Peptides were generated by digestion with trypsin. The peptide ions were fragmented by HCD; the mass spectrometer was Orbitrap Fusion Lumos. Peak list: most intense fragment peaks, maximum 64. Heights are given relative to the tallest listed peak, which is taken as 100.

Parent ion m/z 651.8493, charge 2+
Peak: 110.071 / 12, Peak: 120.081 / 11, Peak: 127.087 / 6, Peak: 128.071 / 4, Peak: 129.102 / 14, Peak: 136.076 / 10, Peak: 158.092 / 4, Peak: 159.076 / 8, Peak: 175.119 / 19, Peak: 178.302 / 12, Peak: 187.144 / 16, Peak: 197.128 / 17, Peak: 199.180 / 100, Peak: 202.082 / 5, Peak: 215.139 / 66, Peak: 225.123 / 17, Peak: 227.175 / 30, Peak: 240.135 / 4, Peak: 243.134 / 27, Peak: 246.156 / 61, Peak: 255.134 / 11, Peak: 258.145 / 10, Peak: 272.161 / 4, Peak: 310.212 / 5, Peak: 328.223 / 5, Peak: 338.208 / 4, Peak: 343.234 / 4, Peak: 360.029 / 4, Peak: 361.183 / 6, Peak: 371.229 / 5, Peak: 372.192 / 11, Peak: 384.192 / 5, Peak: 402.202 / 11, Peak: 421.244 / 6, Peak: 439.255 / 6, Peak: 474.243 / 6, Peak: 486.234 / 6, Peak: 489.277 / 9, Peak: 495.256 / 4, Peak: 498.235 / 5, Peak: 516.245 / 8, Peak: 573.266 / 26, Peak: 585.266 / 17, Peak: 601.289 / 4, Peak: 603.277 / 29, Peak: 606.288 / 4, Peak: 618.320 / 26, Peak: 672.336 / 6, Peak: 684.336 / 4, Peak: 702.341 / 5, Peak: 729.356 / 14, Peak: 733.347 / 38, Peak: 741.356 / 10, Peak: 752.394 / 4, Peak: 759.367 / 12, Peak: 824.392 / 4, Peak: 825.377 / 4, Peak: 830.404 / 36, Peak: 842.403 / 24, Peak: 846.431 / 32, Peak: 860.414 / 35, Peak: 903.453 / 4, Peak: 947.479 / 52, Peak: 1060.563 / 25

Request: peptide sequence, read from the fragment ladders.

The precursor ion (m/z 651.8493, charge 2+) has a neutral mass of 1301.684 Da.

For the y series, read from the C-terminus and start from water plus a proton (19.018):
y1 175.119: +156.101 = R
y2 246.156: +71.037 = A
y3 361.183: +115.027 = D
y4 489.277: +128.094 = K
y5 618.320: +129.043 = E
y6 733.347: +115.027 = D
y7 846.431: +113.084 = L/I
y8 947.479: +101.048 = T
y9 1060.563: +113.084 = L/I
What is left from the last y ion to MH+: 242.13 = perhaps E + L/I, or K + N (order unknown)

Together the steps give [242.13 Da]LTLDEKDAR, with each open stretch written as its mass. I and L are not distinguished.

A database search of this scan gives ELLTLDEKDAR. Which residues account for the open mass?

242.13 = EL (calculated 242.127)
Peptide mass: 1301.683 Da (calculated).

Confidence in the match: very high
Peak identities:
y1-NH3: 158.092
y1: 175.119
internal LL-CO: 199.180
a2: 215.139
b2-H2O: 225.123
internal LL: 227.175
internal EK-H2O: 240.135
b2: 243.134
y2: 246.156
internal EK: 258.145
a3: 328.223
b3-H2O: 338.208
y3: 361.183
b4-H2O: 439.255
y8^2: 474.243
y4: 489.277
y5-NH3: 601.289
y5: 618.320
y6: 733.347
y7: 846.431
y8: 947.479
y9: 1060.563